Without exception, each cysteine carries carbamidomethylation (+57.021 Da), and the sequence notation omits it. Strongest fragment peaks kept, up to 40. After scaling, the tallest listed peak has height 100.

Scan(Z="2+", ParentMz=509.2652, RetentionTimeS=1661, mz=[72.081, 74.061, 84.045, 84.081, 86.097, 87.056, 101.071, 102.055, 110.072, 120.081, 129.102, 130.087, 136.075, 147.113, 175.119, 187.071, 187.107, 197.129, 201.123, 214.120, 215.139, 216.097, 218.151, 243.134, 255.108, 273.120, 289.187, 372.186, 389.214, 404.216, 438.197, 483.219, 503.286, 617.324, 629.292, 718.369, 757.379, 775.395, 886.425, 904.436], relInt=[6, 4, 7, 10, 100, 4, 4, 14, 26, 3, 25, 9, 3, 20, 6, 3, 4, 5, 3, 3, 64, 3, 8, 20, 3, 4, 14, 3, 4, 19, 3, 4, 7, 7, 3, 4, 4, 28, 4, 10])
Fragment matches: 147.11 y1+, 218.15 y2+, 289.19 y3+, 404.22 y4+, 503.29 y5+, 617.32 y6+, 718.37 y7+, 775.40 y8+, 904.44 y9+, 243.13 b2+, 129.10 y1-H2O+, 130.09 y1-NH3+, 201.12 y2-NH3+, 757.38 y8-H2O+, 886.43 y9-H2O+, 215.14 a2+, 187.07 internal EG, 214.12 internal NV, 216.10 internal TN, 255.11 internal GTN-H2O, 273.12 internal GTN, 372.19 internal GTNV, 72.08 immonium V, 74.06 immonium T, 84.05 immonium E-H2O, 84.08 immonium K-NH3, 86.10 immonium L/I, 87.06 immonium N, 102.06 immonium E
Possible peptides:
1. LEGTNVDAAK 0.99
Theoretical neutral mass: 1016.5138 Da
Matched intensity: 86%
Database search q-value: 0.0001
Protein's organism: Caenorhabditis elegans
Order not fixed by the main ion series: none

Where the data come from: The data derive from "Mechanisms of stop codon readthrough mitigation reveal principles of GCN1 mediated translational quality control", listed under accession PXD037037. Species in the dataset: Caenorhabditis elegans and Homo sapiens. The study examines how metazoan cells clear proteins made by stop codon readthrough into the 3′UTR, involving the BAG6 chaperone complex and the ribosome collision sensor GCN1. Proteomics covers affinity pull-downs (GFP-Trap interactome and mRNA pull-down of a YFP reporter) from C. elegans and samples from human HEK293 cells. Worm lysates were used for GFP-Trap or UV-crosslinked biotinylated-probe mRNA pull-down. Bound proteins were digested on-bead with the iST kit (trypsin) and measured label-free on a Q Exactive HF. The digesting enzyme was trypsin. Acquisition details: instrument Q Exactive HF, fragmentation HCD.